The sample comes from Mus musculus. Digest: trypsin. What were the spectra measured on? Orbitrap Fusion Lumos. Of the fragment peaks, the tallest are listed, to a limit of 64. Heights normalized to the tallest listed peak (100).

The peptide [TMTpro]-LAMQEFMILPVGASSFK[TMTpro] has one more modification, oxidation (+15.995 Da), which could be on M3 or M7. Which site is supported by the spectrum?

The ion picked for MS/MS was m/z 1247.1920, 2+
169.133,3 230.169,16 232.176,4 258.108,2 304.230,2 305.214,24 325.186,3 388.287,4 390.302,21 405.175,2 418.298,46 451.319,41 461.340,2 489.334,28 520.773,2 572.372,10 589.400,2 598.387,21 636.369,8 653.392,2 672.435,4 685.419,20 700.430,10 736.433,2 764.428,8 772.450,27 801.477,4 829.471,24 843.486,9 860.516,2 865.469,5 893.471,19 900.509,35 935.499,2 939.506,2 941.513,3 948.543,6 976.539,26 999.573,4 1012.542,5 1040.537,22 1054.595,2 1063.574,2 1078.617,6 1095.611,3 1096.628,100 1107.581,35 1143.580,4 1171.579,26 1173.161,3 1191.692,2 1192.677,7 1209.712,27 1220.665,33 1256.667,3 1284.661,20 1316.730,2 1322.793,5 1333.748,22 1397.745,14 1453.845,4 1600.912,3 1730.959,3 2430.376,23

The assignment to M3 agrees with b3 at 636.369, b5 at 893.471 and b6 at 1040.537, while the assignment to M7 does not. Site: M3. Peptide: [TMTpro]-LAM[Oxidation]QEFMILPVGASSFK[TMTpro].

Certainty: confident, 99%
Explained peaks: 1096.628 = y8 | 418.298 = b1 | 451.319 = y1 | 1107.581 = b7-64 | 900.509 = y6 | 1220.665 = b8-64 | 489.334 = b2 | 772.450 = y4 | 1209.712 = y9 | 976.539 = b6-64 | 1171.579 = b7 | 829.471 = b5-64 | 305.214 = tag ion | 1040.537 = b6 | 1333.748 = b9-64 | 390.302 = a1 | 598.387 = y2 | 685.419 = y3 | 1284.661 = b8 | 893.471 = b5 | 1397.745 = b9 | 700.430 = b4-64 | 572.372 = b3-64 | 843.486 = y5 | 636.369 = b3 | 764.428 = b4 | 1192.677 = y9-17 | 1078.617 = y8-18 | 865.469 = y13^2 | 1322.793 = y10 | 1012.542 = a6 | 999.573 = y7 | 1453.845 = y11 | 1143.580 = a7 | 1256.667 = a8 | 325.186 = internal PVGA | 1600.912 = y12 | 405.175 = internal QEF | 736.433 = a4 | 461.340 = a2 | 1191.692 = y9-18 | 653.392 = y10-17^2 | 258.108 = internal QE